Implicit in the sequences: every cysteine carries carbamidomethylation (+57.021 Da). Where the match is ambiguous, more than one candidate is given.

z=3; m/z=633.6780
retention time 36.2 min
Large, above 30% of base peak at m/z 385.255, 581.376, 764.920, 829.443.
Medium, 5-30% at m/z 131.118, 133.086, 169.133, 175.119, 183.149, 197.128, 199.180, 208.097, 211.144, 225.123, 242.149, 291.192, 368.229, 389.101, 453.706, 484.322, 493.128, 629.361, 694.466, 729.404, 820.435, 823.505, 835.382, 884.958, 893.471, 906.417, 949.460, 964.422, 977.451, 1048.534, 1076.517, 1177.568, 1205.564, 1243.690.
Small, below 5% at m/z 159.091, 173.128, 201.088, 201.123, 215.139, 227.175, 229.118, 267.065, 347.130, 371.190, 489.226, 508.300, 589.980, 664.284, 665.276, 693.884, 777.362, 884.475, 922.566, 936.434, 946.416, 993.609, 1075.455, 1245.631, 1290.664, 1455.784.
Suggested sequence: LQEAAELEAVELPVPIR with a sodium ion in place of a proton (+21.982 Da); the site is not settled (prob. 90%)
Measured neutral mass: 1898.012 Da
Fragment annotation:
- int. PV-CO, 169.133
- y1, 175.119
- int. LP-CO, 183.149
- int. PV, 197.128
- int. EA, 201.088
- int. VE-CO, 201.123
- int. LP, 211.144
- b2-NH3, 225.123
- int. VE, 229.118
- b2, 242.149
- y5 2+, 291.192
- y3-NH3, 368.229
- b3, 371.190
- y3, 385.255
- y4, 484.322
- y5, 581.376
- b6, 664.284
- y12 2+, 693.884
- y6, 694.466
- y13 2+, 729.404
- y14 2+, 764.920
- y15-H2O 2+, 820.435
- y7, 823.505
- y15 2+, 829.443
- y16-NH3 2+, 884.958
- y16 2+, 893.471
- b8, 906.417
- y8, 922.566
- a9, 949.460
- b9, 977.451
- y9, 993.609
- a10, 1048.534
- b10, 1076.517
- a11, 1177.568
- b11, 1205.564

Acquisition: The peptides result from digestion with trypsin. The instrument was Q Exactive HF, and the fragmentation method was HCD.